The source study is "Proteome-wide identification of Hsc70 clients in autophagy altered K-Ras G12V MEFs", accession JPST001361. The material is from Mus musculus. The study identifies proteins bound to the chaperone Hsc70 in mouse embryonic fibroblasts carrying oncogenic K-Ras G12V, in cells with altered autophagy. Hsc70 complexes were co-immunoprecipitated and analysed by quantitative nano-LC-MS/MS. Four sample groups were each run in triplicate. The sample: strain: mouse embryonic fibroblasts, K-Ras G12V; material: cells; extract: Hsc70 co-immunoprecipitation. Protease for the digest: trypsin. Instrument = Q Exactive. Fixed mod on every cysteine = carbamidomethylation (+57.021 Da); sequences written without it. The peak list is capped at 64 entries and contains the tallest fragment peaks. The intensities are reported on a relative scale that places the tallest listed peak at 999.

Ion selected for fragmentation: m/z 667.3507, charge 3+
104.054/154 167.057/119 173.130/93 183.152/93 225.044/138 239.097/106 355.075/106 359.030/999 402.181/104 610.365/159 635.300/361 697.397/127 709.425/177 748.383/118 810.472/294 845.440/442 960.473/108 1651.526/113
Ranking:
#1 ISPKGVDIVMDPLGGSDTAK (0.90)
Modified residues: none
Monoisotopic mass: 1999.0296 Da
Precursor error: +0.3 ppm
Explained intensity: 45%
Bonds covered: 6 of 19
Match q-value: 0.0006
Protein match: Synaptic vesicle membrane protein VAT-1 homolog (Vat1, Q62465)
Taxon: Mus musculus
Neutral mass: 1999.030 Da
Peak identities:
104.054/154(imm M) 167.057/119(?) 173.130/93(a2) 183.152/93(?) 225.044/138(?) 239.097/106(?) 355.075/106(?) 359.030/999(?) 402.181/104(?) 610.365/159(?) 635.300/361(y7) 697.397/127(b7) 709.425/177(?) 748.383/118(y8) 810.472/294(b8) 845.440/442(y9) 960.473/108(y10) 1651.526/113(?)